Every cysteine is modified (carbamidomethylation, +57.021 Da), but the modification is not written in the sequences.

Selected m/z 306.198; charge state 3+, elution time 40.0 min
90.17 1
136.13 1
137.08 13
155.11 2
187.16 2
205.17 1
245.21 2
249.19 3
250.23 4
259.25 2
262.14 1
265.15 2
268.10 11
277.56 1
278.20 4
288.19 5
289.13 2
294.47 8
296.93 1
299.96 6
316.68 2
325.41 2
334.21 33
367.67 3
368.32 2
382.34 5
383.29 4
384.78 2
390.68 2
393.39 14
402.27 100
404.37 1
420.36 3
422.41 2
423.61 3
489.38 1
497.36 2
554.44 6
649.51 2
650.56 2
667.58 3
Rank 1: LK(+8)LGDNIK(+8)
How sure: very high, 99%
Theoretical neutral mass: 915.5724 Da | Matched intensity: 74% | Cleavages seen: 7 of 7
Fragment matches:
402.27 → y(7)^2
334.21 → y(6)^2
393.39 → y(7)-H2O^2
137.08 → y(1)-H2O
268.10 → y(2) or b(5)^2
554.44 → y(5)
382.34 → y(3)
249.19 → y(4)^2
667.58 → y(6)
420.36 → b(4)
497.36 → y(4)
649.51 → b(6)
155.11 → y(1)

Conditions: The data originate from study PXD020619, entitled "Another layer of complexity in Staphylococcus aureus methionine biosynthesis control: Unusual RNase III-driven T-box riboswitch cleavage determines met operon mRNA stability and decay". The sample under study is from Staphylococcus aureus subsp. aureus str. Newman. Digested with trypsin. How were the ions fragmented? By CID. Fragment tolerance: 0.5 m/z.